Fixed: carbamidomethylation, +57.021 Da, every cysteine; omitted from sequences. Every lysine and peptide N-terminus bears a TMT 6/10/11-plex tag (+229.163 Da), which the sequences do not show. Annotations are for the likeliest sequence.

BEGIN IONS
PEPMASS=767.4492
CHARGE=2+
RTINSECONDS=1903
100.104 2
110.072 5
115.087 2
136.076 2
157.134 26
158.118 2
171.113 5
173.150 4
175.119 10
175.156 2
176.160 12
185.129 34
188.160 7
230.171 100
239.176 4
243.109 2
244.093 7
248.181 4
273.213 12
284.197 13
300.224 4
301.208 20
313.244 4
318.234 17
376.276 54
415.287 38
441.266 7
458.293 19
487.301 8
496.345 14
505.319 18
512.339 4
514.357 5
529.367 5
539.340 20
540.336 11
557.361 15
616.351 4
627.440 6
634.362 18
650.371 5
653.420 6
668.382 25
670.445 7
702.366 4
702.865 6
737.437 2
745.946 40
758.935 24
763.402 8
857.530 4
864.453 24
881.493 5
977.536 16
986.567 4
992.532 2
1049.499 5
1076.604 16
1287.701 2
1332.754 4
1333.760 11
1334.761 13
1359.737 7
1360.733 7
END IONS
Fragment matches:
tag ion: 230.171
y1: 376.276
precursor-NH3++: 758.935
y5: 864.453
b1: 301.208
b2: 458.293
y2: 505.319
y3: 634.362
y7: 1076.604
y6: 977.536
b3: 557.361
a1: 273.213
b3-NH3: 540.336
y4: 763.402
b2-NH3: 441.266
b4: 670.445
b4-NH3: 653.420
a3: 529.367
y3-H2O: 616.351
Candidate: AR(+0.98)VITEEEK
How sure: 90%
PTMs: citrullination on R2; Elemental formula: C61[13C]8H118N14[15N]2O22; Bonds covered: 8 of 8; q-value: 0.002

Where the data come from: Sample from Mus musculus. The sample: strain: C57BL/6 background; material: tibialis anterior muscle; health: mixed: healthy and Duchenne muscular dystrophy models; multiplexed genotypes: wild type, mdx, mdx52 (3 mice each); fraction: IEF fraction 41. Enzyme: trypsin. Spectra were recorded on Q Exactive using HCD fragmentation.